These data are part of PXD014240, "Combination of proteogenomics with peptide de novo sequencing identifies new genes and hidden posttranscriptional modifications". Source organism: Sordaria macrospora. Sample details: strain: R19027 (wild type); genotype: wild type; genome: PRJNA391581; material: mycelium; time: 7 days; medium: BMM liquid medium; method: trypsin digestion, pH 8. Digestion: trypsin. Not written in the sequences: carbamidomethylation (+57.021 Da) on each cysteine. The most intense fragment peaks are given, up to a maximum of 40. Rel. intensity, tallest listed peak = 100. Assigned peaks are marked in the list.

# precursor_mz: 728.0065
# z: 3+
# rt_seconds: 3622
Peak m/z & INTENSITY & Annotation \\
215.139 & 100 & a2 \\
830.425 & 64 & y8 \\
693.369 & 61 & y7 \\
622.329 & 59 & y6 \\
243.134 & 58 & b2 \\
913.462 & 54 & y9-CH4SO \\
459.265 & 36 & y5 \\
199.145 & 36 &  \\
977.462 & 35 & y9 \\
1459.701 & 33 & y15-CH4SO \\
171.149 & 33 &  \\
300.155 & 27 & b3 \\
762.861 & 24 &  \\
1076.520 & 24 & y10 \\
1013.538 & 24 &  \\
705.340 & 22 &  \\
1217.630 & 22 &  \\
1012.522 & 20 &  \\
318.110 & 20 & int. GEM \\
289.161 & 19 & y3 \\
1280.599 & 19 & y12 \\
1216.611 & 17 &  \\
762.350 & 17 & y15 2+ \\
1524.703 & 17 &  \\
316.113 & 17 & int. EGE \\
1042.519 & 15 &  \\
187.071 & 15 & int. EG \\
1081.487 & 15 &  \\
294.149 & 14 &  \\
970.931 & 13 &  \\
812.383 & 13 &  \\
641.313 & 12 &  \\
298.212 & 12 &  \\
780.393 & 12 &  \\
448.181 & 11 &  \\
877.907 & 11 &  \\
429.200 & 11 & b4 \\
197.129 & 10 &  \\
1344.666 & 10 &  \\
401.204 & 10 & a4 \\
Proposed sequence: LEGEMVDGAGFVM(ox)HAYGLGGR
Assignment confidence: 99%
Modified residues: oxidation on M13
Error: -0.3 ppm
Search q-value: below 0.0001
Residues whose order the peaks leave open: L1-E2, M5-V6, D7-A9, G10-F11, G17-L18, G19-R21